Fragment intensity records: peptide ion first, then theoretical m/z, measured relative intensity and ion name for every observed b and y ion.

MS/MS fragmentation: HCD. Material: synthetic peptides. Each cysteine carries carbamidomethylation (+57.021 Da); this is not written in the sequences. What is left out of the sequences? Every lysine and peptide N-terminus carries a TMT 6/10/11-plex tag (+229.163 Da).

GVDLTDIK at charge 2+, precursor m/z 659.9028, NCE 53
287.192 81 b1
376.276 34 y1
386.260 25 b2
489.360 24 y2
501.287 100 b3
604.387 3 y3
614.371 9 b4
705.434 2 y4
715.419 3 b5
818.518 1 y5
830.446 14 b6

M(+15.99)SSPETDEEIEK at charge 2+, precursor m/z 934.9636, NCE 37
376.276 100 y1
377.206 23 b1
464.238 13 b2
505.318 61 y2
551.270 26 b3
618.402 52 y3
659.832 3 y9++
747.445 29 y4
777.365 6 b5
876.488 71 y5
991.515 29 y6
993.440 6 b7
1092.562 35 y7
1221.605 10 y8
1251.525 6 b9
1318.658 87 y9
1405.690 35 y10
1492.722 32 y11

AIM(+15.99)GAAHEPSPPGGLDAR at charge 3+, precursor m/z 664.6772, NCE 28
175.119 2 y1
246.156 39 y2
343.185 2 y7++
391.711 26 y8++
414.291 1 b2
449.244 41 b7++
483.754 10 y10++
513.766 100 b8++
531.289 2 y5
562.292 4 b9++
588.310 2 y6
605.808 8 b10++
616.805 6 y12++
618.348 1 b4
685.363 9 y7
689.385 8 b5
760.422 18 b6
782.416 18 y8
869.448 5 y9
873.938 8 b16++
897.481 4 b7
966.500 87 y10
1026.524 7 b8
1095.543 7 y11
1210.609 2 b10

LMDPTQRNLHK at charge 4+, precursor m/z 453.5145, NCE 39
257.171 15 y2++
313.713 2 y3++
343.254 34 b1
375.895 1 y7+++
376.276 59 y1
408.245 21 y8+++
448.785 5 y5++
474.295 19 b2
512.814 26 y6++
513.335 29 y2
536.295 6 b7++
563.338 63 y7++
589.322 100 b3
593.316 14 b8++
611.865 19 y8++
626.419 2 y3
649.858 2 b9++
734.898 1 y10++
740.462 3 y4

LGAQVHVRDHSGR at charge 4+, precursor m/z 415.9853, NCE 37
175.119 42 y1
228.619 4 y4++
232.140 8 y2
319.172 22 y3
321.834 20 y8+++
343.254 24 b1
364.183 12 y6++
400.276 98 b2
413.718 58 y7++
456.231 64 y4
471.313 100 b3
482.247 90 y8++
531.781 24 y9++
571.258 13 y5
599.371 60 b4
603.351 5 b9++
659.840 15 y12++
698.440 10 b5

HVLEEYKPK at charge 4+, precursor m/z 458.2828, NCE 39
184.118 7 b1++
233.652 5 b2++
237.168 8 y2++
290.194 3 b3++
354.716 6 b4++
367.229 100 b1
376.276 18 y1
415.797 13 y3++
419.237 2 b5++
466.298 52 b2
473.328 52 y2
497.328 19 y4++
561.850 16 y5++
579.382 6 b3
626.371 20 y6++
682.913 3 y7++
708.424 3 b4
837.467 3 b5

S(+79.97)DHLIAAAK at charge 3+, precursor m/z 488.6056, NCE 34
325.131 100 b3++
376.276 24 y1
381.673 32 b4++
397.169 2 b1
438.215 7 b5++
447.313 32 y2
473.733 7 b6++
512.195 5 b2
518.350 39 y3
589.387 72 y4
649.254 31 b3
702.471 18 y5
762.339 6 b4
815.555 1 y6